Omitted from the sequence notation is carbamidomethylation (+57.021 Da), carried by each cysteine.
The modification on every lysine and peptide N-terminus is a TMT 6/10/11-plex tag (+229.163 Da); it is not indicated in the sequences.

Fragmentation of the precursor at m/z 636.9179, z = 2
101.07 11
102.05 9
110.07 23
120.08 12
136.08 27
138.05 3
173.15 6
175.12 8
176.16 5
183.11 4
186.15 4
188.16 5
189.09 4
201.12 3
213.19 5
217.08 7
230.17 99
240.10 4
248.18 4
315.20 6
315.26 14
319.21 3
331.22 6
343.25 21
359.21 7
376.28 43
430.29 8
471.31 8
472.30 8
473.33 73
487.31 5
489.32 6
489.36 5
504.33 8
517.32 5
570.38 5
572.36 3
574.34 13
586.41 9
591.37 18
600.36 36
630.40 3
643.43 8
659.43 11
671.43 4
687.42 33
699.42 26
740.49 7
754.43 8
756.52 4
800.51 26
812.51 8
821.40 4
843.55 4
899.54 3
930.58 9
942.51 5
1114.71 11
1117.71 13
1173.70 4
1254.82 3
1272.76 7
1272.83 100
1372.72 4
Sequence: LSSGLLPK - 0.99
Modified residues: only the fixed ones
Precursor mass error: -0.5 ppm
Bond coverage: 7 of 7
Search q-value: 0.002
Source protein: Microtubule-associated serine/threonine-protein kinase 4 (MAST4, O15021)
Protein's organism: Homo sapiens
Neutral mass: 1271.821 Da
Residues the ladder does not order: none
Fragment ions: 1272.83 prec, 230.17 intact tag, 473.33 y2, 376.28 y1, 687.42 b5, 800.51 b6, 343.25 b1, 315.26 a1, 574.34 b4, 659.43 a5, 586.41 y3, 930.58 y7, 430.29 b2, 489.32 a3, 517.32 b3, 843.55 y6, 756.52 y5

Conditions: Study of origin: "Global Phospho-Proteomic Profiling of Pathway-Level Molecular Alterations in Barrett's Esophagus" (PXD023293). The sample derives from Homo sapiens. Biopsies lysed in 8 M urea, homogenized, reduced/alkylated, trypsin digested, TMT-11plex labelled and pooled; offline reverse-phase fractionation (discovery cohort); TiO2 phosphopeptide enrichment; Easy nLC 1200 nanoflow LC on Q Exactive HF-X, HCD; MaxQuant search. Experimental condition: material: esophageal biopsy; multiplexed: Barrett's esophagus, paired adjacent normal and non-Barrett's control biopsies. Cleaved with trypsin. Spectrometer: Q Exactive HF-X. Fragment peaks have been charge-reduced to 1+ wherever their charge could be determined.